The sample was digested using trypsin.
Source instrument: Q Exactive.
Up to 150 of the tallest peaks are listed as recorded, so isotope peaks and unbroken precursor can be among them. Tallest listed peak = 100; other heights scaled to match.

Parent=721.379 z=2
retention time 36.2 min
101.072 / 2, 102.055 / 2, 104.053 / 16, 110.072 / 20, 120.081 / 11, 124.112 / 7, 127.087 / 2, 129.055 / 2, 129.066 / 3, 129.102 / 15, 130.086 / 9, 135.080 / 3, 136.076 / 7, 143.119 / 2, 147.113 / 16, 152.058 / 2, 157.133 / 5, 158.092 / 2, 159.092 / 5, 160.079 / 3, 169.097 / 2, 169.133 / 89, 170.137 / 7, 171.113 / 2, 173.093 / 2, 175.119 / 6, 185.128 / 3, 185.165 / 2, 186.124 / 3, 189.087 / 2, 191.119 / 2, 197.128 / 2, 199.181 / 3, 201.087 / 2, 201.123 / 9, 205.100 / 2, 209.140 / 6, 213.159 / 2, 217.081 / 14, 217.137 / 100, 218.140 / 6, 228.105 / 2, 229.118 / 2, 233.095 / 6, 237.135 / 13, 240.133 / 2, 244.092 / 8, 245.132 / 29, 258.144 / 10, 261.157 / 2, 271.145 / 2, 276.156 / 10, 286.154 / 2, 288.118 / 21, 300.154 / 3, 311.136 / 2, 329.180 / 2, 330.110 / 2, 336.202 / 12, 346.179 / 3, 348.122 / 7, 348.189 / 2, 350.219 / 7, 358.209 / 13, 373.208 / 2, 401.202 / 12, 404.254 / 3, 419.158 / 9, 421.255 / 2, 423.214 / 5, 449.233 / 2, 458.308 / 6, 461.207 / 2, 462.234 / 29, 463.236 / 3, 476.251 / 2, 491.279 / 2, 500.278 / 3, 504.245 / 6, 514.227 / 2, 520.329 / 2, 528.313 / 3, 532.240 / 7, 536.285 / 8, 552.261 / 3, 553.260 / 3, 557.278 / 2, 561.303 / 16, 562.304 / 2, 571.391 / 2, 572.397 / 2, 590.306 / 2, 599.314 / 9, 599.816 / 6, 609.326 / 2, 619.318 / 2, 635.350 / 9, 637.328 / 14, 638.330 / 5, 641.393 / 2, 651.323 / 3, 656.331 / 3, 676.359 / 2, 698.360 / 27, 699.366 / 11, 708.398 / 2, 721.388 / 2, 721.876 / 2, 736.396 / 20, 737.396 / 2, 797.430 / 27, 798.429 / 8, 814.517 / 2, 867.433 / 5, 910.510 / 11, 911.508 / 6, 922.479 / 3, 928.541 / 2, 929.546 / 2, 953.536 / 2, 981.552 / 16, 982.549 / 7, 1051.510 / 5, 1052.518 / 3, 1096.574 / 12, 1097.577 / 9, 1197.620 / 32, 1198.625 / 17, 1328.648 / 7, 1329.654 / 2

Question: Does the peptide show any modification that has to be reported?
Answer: No, none.

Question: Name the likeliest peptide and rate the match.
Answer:
* IMTDAIVHVWEK: 99%

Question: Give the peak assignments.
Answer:
  102.055 imm. E
  104.053 imm. M
  110.072 imm. H
  129.102 y1-H2O
  130.086 y1-NH3
  147.113 y1
  157.133 AI-CO internal
  159.092 imm. W
  185.128 AI internal
  185.165 IV-CO internal
  189.087 TD-CO internal
  205.100 MT-CO internal
  209.140 VH-CO internal
  213.159 IV internal
  217.081 TD internal
  217.137 a2
  218.140 a2 13C
  233.095 MT internal
  237.135 VH internal
  245.132 b2
  258.144 y2-H2O
  276.156 y2
  286.154 VW internal
  288.118 TDA internal
  300.154 DAI internal
  330.110 MTD-H2O internal
  336.202 VHV internal
  346.179 b3
  348.122 MTD internal
  350.219 IVH internal
  401.202 TDAI internal
  419.158 MTDA internal
  421.255 AIVH internal
  423.214 HVW internal
  461.207 b4
  462.234 y3
  463.236 y3 13C
  491.279 y8(2+)
  504.245 a5
  514.227 b5-H2O
  532.240 b5
  561.303 y4
  562.304 y4 13C
  590.306 y10-H2O(2+)
  599.314 y10(2+)
  599.816 y10(2+) 13C
  656.331 y11-NH3(2+)
  698.360 y5
  699.366 y5 13C
  797.430 y6
  798.429 y6 13C
  910.510 y7
  911.508 y7 13C
  981.552 y8
  982.549 y8 13C
  1096.574 y9
  1097.577 y9 13C
  1197.620 y10
  1198.625 y10 13C
  1328.648 y11
  1329.654 y11 13C

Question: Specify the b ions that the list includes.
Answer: b2, b3, b4 and b5.

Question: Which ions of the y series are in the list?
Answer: y1, y2, y3, y4, y5, y6, y7, y8, y9, y10 and y11.

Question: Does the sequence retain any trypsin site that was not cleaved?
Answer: No missed cleavages.